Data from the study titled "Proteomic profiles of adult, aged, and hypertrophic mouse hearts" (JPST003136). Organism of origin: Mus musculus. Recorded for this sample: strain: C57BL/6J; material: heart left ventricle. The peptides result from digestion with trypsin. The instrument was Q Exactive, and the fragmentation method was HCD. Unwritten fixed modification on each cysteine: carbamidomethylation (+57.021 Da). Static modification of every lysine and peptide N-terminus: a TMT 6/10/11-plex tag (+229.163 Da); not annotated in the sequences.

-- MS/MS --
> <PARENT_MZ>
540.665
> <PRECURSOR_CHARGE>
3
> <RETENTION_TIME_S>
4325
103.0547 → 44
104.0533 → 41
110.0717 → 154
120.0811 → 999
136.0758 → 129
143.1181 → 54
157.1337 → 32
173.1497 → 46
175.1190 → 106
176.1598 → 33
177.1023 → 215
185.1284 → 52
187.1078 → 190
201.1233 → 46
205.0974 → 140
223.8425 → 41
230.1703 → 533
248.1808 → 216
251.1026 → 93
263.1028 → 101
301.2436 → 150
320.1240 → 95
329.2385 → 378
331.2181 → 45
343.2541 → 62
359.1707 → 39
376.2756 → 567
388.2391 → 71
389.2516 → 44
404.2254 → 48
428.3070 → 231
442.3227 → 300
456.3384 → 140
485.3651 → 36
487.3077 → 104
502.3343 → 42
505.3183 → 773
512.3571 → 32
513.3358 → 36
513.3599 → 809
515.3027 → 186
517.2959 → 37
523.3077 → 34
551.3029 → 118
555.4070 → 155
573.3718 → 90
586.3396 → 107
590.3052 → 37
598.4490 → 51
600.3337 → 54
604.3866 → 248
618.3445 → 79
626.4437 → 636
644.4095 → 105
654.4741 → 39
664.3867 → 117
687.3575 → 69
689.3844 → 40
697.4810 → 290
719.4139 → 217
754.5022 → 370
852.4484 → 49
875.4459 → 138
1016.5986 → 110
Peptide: VLALAGFDVEK, almost certain, 99%
Explained intensity: 68%
Bonds covered: 10 of 10
Observed mass: 1618.973 Da
Order not fixed by the main ion series: none
Peak assignments: imm(F) = 120.0811, internal LA-CO = 157.1337, internal GF-CO = 177.1023, internal LA = 185.1284, internal GF = 205.0974, whole tag = 230.1703, internal FD = 263.1028, a1 = 301.2436, internal GFD = 320.1240, b1 = 329.2385, y1 = 376.2756, b2 = 442.3227, a3 = 485.3651, y2-H2O = 487.3077, y2 = 505.3183, b3 = 513.3599, a4 = 598.4490, y3 = 604.3866, b4 = 626.4437, b5 = 697.4810, y4 = 719.4139, b6 = 754.5022, b8 = 1016.5986